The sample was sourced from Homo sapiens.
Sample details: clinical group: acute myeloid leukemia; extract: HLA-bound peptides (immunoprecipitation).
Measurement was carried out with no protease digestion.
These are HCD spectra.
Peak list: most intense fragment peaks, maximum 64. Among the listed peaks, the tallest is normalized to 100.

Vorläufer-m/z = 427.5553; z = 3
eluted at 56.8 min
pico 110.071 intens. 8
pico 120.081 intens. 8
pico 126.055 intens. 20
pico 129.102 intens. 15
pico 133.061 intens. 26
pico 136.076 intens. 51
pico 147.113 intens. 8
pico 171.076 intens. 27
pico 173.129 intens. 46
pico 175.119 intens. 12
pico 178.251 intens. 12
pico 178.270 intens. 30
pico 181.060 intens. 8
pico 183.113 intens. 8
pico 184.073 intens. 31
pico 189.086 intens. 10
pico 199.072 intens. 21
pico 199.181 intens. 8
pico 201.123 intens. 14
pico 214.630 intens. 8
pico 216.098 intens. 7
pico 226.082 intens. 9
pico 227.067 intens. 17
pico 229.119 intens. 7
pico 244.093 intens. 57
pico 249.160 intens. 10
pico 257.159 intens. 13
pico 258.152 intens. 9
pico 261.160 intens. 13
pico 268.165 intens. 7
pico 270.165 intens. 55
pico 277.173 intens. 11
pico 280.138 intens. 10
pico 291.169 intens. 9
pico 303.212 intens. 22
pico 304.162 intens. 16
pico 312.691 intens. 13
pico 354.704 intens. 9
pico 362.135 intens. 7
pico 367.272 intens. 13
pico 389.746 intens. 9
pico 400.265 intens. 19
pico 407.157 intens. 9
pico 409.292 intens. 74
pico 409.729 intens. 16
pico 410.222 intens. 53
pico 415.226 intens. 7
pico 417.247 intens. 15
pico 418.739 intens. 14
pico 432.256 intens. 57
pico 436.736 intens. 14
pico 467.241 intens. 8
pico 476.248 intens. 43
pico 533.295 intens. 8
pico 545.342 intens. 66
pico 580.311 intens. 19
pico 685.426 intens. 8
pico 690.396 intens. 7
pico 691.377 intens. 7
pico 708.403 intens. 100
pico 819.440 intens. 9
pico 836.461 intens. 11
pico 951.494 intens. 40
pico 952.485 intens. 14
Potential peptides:
- ESIDQYIERK: confident
Mods: none
Theoretical neutral mass: 1279.6408 Da
Intensity explained: 55%
Backbone bonds with an ion: 7 of 9
Source protein: Nucleolar and spindle-associated protein 1 (NUSAP1, Q9BXS6)
Organism: Homo sapiens
Neutral mass: 1279.644 Da
Residues the ladder does not order: E1-I3
Fragment assignments: y1-H2O+ at 129.102 | Y immonium at 136.076 | y1+ at 147.113 | internal SI-CO at 173.129 | internal SI-H2O at 183.113 | a2+ at 189.086 | b2-H2O+ at 199.072 | internal SI at 201.123 | internal DQ-CO at 216.098 | internal ID at 229.119 | internal DQ at 244.093 | y2+ at 303.212 | y5++ at 354.704 | internal DQY at 407.157 | y6-H2O++ at 409.729 | y6-NH3++ at 410.222 | y3-NH3+ at 415.226 | y6++ at 418.739 | y3+ at 432.256 | y7-H2O++ at 467.241 | y7++ at 476.248 | y4+ at 545.342 | y5-H2O+ at 690.396 | y5-NH3+ at 691.377 | y5+ at 708.403 | y6-NH3+ at 819.440 | y6+ at 836.461 | y7+ at 951.494